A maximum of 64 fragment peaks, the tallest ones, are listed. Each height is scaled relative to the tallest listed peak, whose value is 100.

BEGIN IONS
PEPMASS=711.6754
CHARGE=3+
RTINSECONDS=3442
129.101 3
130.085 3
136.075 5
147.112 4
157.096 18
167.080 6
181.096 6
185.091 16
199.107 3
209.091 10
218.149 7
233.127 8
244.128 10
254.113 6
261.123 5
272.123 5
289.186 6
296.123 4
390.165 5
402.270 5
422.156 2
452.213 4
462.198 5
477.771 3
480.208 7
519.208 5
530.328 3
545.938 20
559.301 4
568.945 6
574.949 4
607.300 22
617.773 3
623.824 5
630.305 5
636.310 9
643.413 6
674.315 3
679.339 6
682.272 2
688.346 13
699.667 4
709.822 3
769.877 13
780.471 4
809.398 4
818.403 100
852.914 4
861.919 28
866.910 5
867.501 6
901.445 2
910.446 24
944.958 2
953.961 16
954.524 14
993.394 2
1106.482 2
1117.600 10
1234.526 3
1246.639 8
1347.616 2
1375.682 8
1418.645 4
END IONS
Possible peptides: {"EPSPSPYEEYSSHLQLAAK": "99%"}
PTMs: none; Mass error: -0.9 ppm; Explained intensity: 81%; Cleavages seen: 17 of 18; Species: Rhodotorula toruloides; Neutral mass: 2132.004 Da; Specificity: one end was not made by the enzyme; Stretches of unproven order: E1-P2
Peak labels: y1+ = 147.112; y2+ = 218.149; y3+ = 289.186; y4+ = 402.270; y5+ = 530.328; y6+ = 643.413; y7+ = 780.471; y8+ = 867.501; y9++ = 477.771; y10+ = 1117.600; y10++ = 559.301; y11+ = 1246.639; y11++ = 623.824; y12+ = 1375.682; y12++ = 688.346; y13++ = 769.877; y14++ = 818.403; y15++ = 861.919; y16++ = 910.446; y16+++ = 607.300; y17++ = 953.961; y17+++ = 636.310; y1-H2O+ = 129.101; y1-NH3+ = 130.085; y12-H2O++ = 679.339; y14-H2O++ = 809.398; y15-H2O++ = 852.914; y16-H2O++ = 901.445; y17-H2O++ = 944.958; b2-H2O+ = 209.091; b3-H2O+ = 296.123; b5-H2O+ = 480.208; a2+ = 199.107; internal PS-CO = 157.096; internal PS-H2O = 167.080; internal PS = 185.091; internal PY-CO = 233.127; internal SPS-H2O = 254.113; internal PY = 261.123; internal SPS = 272.123; internal PYE = 390.165; internal YEE = 422.156; internal PYEE = 519.208; internal PYEEY = 682.272; imm. Y = 136.075

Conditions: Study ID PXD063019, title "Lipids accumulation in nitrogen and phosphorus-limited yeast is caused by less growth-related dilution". Species in the dataset: Yarrowia lipolytica and Rhodotorula toruloides. Experimental condition: strain: IFO0880; material: cells; method: label-free data-dependent acquisition, Orbitrap Fusion Lumos. The protease here was trypsin. The peptide ions were fragmented by HCD.